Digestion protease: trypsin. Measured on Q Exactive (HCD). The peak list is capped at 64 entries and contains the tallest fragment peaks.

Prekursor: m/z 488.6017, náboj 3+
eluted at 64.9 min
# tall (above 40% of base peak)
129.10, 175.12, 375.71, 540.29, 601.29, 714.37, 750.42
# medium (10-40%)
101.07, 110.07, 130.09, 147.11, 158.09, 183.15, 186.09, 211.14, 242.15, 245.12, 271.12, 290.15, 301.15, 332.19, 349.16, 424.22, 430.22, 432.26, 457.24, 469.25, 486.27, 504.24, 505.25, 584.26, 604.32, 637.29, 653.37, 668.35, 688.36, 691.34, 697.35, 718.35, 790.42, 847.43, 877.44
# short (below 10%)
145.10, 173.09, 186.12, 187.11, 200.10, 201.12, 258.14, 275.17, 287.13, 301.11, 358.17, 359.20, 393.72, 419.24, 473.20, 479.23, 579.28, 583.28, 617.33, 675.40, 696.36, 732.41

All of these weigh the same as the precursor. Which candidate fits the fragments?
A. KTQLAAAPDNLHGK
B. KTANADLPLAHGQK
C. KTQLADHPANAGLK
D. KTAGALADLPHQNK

B = KTANADLPLAHGQK. Matched b and y ions by option: 2 for A, 14 for B, 2 for C and 2 for D.

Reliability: confident, 99%
Explained peaks: y7 750.42, b6 601.29, y7(2+) 375.71, y1-18 129.10, b7 714.37, y5 540.29, y6 653.37, y4 469.25, AN internal 186.09, AN-28 internal 158.09, LP-28 internal 183.15, y8(2+) 432.26, y3 332.19, y1 147.11, b6-17 584.26, imm Q 101.07, y1-17 130.09, b7-17 697.35, imm H 110.07, y13(2+) 668.35, LP internal 211.14, PLAHGQ internal 604.32, b6(2+) 301.15, b5 486.27, TANA internal 358.17, b7-18 696.36, b6-18 583.28, y2 275.17, NAD internal 301.11, y2-17 258.14, TA internal 173.09, TA-28 internal 145.10, TAN internal 287.13, PLAH internal 419.24